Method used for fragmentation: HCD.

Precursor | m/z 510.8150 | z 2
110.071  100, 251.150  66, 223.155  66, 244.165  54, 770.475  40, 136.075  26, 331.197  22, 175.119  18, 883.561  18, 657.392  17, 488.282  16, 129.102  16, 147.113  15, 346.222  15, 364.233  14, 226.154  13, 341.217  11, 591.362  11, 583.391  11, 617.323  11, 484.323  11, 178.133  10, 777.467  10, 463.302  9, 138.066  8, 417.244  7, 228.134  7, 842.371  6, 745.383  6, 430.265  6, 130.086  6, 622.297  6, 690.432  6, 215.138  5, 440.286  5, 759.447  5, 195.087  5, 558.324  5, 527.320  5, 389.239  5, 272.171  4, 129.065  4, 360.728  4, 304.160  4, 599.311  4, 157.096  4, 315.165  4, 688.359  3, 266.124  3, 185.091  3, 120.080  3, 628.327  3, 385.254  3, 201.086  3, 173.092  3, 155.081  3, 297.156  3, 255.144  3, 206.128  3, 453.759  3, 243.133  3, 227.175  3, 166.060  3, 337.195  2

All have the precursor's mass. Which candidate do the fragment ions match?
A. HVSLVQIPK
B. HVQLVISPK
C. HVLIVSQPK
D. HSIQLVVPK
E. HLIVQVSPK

Result: E, HLIVQVSPK. b and y ions matched to peaks: 5 for A, 7 for B, 7 for C, 5 for D and 15 for E.

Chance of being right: 99%
Matched peaks: y1 147.11 | y2 244.17 | y3 331.20 | y4 430.27 | y5 558.32 | y6 657.39 | y7 770.48 | y8 883.56 | b2 251.15 | b3 364.23 | b4 463.30 | b5 591.36 | b6 690.43 | b7 777.47 | b7(2+) 389.24 | y1-H2O 129.10 | y1-NH3 130.09 | y2-H2O 226.15 | b3-H2O 346.22 | b7-H2O 759.45 | a2 223.16 | internal-SP-CO 157.10 | internal-SP 185.09 | internal-LI 227.18 | internal-VQ 228.13 | internal-QVS-H2O 297.16 | internal-QVS 315.17 | internal-IVQ 341.22 | internal-IVQV 440.29 | imm(H) 110.07